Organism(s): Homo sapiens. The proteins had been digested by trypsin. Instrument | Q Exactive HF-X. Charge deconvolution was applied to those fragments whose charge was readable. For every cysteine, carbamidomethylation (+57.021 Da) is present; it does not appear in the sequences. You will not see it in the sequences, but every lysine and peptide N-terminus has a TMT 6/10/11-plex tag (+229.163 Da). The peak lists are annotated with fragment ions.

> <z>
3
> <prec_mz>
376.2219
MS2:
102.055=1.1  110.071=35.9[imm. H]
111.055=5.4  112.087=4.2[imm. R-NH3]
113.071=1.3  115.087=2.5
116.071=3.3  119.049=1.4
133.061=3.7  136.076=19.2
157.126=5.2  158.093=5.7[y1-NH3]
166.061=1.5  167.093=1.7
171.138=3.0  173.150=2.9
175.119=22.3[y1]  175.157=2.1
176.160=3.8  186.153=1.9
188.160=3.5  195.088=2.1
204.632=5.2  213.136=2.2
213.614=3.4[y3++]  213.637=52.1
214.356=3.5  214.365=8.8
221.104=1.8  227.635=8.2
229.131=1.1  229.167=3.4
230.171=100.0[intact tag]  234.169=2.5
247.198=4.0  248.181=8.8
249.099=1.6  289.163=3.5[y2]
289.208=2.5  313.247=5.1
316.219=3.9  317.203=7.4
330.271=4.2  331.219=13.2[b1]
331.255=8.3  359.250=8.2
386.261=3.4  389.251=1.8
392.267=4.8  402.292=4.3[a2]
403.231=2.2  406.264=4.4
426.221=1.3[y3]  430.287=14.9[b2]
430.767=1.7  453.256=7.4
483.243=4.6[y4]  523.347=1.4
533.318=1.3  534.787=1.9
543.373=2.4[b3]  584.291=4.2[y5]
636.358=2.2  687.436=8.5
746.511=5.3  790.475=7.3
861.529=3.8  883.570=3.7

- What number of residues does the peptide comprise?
  8 amino acid residues.

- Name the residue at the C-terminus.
  Arginine, i.e. R.

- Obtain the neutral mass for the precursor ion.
  By the relation M = (m/z − 1.00728) × 3, M is 1125.644 Da.

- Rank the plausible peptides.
  TVLTGHNR, 0.99

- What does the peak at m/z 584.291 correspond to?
  m/z 584.291 represents y5, namely the last 5 residues (TGHNR), charge 1+.

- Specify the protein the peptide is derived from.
  Serine/threonine-protein kinase SMG1 (SMG1, Q96Q15), residues 3413 to 3420.

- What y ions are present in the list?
  y1, y2, y3, y4 and y5.

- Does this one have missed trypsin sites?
  None present.